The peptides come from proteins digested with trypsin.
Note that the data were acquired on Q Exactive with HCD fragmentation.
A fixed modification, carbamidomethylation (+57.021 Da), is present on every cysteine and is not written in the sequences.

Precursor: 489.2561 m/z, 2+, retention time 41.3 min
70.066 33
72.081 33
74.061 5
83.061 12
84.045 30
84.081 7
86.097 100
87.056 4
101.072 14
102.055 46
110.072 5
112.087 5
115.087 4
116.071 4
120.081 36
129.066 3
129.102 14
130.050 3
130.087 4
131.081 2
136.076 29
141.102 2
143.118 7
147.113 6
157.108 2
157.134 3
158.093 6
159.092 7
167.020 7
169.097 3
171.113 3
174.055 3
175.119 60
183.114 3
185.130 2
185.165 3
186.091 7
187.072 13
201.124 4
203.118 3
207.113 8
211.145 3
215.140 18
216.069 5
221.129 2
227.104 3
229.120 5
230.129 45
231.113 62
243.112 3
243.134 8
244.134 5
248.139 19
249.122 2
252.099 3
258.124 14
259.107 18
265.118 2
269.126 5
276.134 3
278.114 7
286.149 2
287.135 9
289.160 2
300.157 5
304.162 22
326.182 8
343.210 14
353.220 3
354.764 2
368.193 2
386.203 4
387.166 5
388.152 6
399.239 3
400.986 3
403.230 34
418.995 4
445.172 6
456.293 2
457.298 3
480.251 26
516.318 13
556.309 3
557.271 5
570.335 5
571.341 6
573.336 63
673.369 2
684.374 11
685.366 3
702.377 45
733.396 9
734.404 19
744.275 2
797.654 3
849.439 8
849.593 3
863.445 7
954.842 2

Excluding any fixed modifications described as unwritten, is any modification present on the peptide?
No reportable modification.

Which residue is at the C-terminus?
Arginine [R].

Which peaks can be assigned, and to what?
y1	175.119
y2	304.162
y3	403.230
y4	516.318
y5	573.336
y6	702.377
y7	849.439
b2	276.134
y1-H2O	157.108
y1-NH3	158.093
y2-H2O	286.149
y2-NH3	287.135
y3-NH3	386.203
y5-NH3	556.309
y6-H2O	684.374
b2-H2O	258.124
b2-NH3	259.107
b3-H2O	387.166
b3-NH3	388.152
b4-NH3	445.172
b5-H2O	557.271
a1	101.072
a2	248.139
precursor-H2O++	480.251
int(GL-CO)	143.118
int(GL)	171.113
int(EG)	187.072
int(VE-CO)	201.124
int(VE)	229.120
int(EGL)	300.157
imm. V	72.081
imm. E-H2O	84.045
imm. L/I	86.097
imm. E	102.055
imm. R-NH3	112.087
imm. F	120.081

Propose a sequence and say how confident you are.
1. QFEGLVER (confidence 0.99)

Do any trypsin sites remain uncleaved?
Missed cleavages: none.